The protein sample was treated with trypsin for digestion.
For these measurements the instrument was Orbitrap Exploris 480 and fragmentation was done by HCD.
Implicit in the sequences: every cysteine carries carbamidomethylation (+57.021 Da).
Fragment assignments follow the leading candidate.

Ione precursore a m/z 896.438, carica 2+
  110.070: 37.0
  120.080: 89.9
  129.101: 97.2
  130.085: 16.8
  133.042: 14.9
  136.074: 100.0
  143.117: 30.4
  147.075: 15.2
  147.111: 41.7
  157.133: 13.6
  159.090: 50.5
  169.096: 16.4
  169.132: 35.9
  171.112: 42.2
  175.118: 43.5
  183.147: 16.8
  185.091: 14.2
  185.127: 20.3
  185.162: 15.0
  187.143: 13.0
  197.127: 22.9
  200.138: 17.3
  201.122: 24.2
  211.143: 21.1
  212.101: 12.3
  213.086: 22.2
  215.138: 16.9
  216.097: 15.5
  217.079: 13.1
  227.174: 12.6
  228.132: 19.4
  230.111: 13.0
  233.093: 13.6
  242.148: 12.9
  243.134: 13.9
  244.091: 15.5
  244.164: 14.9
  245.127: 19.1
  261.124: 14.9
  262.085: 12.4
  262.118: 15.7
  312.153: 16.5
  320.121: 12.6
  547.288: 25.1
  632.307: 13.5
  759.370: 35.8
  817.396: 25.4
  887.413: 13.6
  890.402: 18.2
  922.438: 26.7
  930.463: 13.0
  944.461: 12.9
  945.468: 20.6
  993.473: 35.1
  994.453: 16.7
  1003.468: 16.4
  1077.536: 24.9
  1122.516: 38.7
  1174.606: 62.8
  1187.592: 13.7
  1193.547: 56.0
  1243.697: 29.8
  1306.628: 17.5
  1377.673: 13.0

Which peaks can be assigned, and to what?
175.118 = y(1), 547.288 = y(4), 759.370 = y(6), 922.438 = y(7), 993.473 = y(8), 1122.516 = y(9), 1193.547 = y(10), 1306.628 = y(11), 1377.673 = y(12), 171.112 = b(2), 143.117 = a(2), 887.413 = prec-H2O(2+), 136.074 = imm(Y), 159.090 = imm(W)

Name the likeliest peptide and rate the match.
GIEDALAEAYPDWSVR, high

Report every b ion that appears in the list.
b2.